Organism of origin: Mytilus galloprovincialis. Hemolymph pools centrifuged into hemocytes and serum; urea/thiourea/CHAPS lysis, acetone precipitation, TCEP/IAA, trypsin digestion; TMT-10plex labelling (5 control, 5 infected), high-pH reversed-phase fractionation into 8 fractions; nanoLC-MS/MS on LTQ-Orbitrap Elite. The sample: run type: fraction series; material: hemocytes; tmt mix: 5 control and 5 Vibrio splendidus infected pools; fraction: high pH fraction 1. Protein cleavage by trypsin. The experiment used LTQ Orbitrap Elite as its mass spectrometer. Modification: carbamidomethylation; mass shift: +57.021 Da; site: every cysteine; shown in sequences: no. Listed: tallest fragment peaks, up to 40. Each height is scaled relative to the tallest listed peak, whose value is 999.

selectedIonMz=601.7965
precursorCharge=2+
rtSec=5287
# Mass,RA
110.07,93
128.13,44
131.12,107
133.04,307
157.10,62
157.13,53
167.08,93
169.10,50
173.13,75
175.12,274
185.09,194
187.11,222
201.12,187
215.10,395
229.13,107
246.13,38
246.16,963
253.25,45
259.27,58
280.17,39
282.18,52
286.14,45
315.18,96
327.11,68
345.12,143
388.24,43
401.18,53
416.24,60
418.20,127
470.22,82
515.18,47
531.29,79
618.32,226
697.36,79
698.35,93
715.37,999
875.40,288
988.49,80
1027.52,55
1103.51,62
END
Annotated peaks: imm C(cam) 133.04, PS-CO internal 157.10, PS-H2O internal 167.08, SI-CO internal 173.13, y1 175.12, PS internal 185.09, a2 187.11, SI internal 201.12, b2 215.10, y2-NH3 229.13, y2 246.16, IGD internal 286.14, CPS-H2O internal 327.11, CPS internal 345.12, y4-NH3 401.18, y4 418.20, PSIGD internal 470.22, y5 531.29, y6 618.32, y7-H2O 697.36, y7-NH3 698.35, y7 715.37, y8 875.40, y9 988.49, y10 1103.51
Matches: {"VDICPSIGDAR": "very strong, 99%"}
PTMs: only the fixed ones | Molecular formula: C49H83N15O18S | Monoisotopic mass: 1201.5761 Da | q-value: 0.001 | Protein match: Calponin-homology (CH) domain-containing protein (MGAL_10B092334B, A0A8B6CEG0) | Position in protein: 2408-2418 | Protein's organism: Mytilus galloprovincialis